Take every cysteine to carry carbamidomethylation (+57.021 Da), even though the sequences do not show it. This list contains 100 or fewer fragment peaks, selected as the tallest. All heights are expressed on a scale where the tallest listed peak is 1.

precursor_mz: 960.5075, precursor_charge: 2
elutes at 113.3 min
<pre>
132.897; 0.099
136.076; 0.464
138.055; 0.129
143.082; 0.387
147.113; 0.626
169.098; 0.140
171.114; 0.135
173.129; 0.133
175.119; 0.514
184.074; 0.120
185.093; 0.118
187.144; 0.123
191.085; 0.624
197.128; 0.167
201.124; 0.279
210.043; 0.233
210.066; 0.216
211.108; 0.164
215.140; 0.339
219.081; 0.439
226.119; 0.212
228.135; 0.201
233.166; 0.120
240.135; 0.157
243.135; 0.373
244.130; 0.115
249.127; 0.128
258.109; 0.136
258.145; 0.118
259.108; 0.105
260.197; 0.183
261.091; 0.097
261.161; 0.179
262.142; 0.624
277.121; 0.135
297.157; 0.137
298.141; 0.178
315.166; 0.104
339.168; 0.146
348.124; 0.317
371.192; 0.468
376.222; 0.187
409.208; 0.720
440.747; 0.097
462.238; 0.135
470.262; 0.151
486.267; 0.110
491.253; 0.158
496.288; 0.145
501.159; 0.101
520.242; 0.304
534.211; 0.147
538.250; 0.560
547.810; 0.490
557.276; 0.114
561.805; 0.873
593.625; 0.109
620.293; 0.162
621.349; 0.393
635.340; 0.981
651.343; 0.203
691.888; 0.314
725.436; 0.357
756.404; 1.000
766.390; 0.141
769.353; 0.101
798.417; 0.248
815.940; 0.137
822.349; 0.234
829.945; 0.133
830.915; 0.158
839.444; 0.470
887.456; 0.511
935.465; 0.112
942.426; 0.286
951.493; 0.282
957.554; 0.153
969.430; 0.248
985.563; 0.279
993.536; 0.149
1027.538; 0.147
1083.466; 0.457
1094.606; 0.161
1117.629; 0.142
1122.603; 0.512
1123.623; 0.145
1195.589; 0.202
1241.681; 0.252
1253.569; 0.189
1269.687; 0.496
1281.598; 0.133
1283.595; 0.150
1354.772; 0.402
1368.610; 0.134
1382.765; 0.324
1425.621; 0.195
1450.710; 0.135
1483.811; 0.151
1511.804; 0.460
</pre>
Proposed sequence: IEQVVRPYHFLEFDK - 99%
Mods: none; Intensity explained: 56%; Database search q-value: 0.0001; Residues whose order the peaks leave open: I1-E2, V5-R6, P7-Y8
Fragment assignments:
136.08 → imm(Y)
147.11 → y1
215.14 → a2
228.14 → QV internal
233.17 → FL-CO internal
243.14 → b2
244.13 → y2-H2O
249.13 → EF-CO internal
258.11 → EQ internal
259.11 → EF-H2O internal
261.16 → FL internal
262.14 → y2
277.12 → EF internal
371.19 → b3
409.21 → y3
470.26 → b4
520.24 → y4-H2O
538.25 → y4
561.81 → b9++
635.34 → b10++
651.34 → y5
691.89 → b11++
725.44 → b6
756.40 → b12++
798.42 → y6
829.95 → b13++
830.92 → y13-NH3++
839.44 → y13++
887.46 → b14++
935.47 → y7
951.49 → parent-H2O++
957.55 → a8
985.56 → b8
1122.60 → b9
1195.59 → y9
1241.68 → a10
1269.69 → b10
1354.77 → a11
1382.77 → b11
1483.81 → a12
1511.80 → b12
Likely interfering peptide: SMEFGDGINFSDEDTQK, 2+, precursor 960.41. Ions: b2 219.08, b3 348.12, y3 376.22, y5 620.29, y7 822.35, y9 1083.47, y11 1253.57, y13 1425.62

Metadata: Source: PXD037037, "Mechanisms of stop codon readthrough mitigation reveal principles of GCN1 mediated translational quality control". The study covers Caenorhabditis elegans and Homo sapiens. Peptides were produced with trypsin as the protease. MS instrument: Q Exactive HF | fragmentation: HCD.